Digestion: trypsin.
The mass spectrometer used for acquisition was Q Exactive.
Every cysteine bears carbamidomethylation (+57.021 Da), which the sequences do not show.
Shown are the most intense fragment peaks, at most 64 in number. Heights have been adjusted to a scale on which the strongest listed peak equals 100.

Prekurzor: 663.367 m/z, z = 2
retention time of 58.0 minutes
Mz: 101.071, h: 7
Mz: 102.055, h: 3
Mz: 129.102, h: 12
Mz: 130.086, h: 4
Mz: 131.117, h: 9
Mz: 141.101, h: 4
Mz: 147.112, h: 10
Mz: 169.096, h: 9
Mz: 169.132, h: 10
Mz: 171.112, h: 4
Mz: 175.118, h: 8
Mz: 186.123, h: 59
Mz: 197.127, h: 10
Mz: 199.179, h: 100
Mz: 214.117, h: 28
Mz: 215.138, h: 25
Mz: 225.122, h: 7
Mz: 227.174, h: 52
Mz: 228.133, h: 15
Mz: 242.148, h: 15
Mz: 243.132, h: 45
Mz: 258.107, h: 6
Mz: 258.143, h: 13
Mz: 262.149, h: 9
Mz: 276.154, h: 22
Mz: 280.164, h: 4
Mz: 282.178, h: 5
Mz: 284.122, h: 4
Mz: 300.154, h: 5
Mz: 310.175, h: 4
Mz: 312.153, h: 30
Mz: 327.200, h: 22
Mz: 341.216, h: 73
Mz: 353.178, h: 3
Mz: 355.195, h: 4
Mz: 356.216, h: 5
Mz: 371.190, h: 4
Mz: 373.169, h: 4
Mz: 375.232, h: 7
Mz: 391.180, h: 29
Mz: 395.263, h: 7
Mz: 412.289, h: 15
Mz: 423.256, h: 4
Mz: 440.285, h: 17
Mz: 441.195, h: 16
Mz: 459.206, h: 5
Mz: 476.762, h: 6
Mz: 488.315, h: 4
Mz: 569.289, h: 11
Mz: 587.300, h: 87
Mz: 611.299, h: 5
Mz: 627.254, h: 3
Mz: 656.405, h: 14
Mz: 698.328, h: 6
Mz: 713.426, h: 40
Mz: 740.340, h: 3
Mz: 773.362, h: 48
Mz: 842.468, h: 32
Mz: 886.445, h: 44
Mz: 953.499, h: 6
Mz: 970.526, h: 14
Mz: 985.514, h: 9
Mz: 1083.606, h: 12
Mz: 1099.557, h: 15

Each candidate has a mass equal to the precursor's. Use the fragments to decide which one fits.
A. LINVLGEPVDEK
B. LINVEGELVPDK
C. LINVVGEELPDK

A. Per candidate, the matched b and y ions number 11 for A, 7 for B and 7 for C.

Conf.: almost certain, 99%
Fragment assignments: a2+ = 199.18, y5+ = 587.30, b3+ = 341.22, NV-CO internal = 186.12, b2+ = 227.17, y7+ = 773.36, y8+ = 886.45, PVD internal = 312.15, y3+ = 391.18, NV internal = 214.12, INV internal = 327.20, y2+ = 276.15, b4+ = 440.29, EPVD internal = 441.20, a4+ = 412.29, y10+ = 1099.56, IN internal = 228.13, y2-H2O+ = 258.14, y1-H2O+ = 129.10, y5-H2O+ = 569.29, y1+ = 147.11, PV internal = 197.13, PV-CO internal = 169.13, y9+ = 985.51, y6-H2O+ = 698.33, LGE internal = 300.15, GEP internal = 284.12, y1-NH3+ = 130.09, y3-H2O+ = 373.17, LG internal = 171.11, b4-NH3+ = 423.26, imm. E = 102.06
Likely also present: IELQEGPALISR (2+, m/z 663.37): y1+ = 175.12, b2+ = 243.13, y2+ = 262.15, b3+ = 356.22, y3+ = 375.23, y4+ = 488.32, y6+ = 656.41, y7+ = 713.43, y8+ = 842.47, y9+ = 970.53, y10+ = 1083.61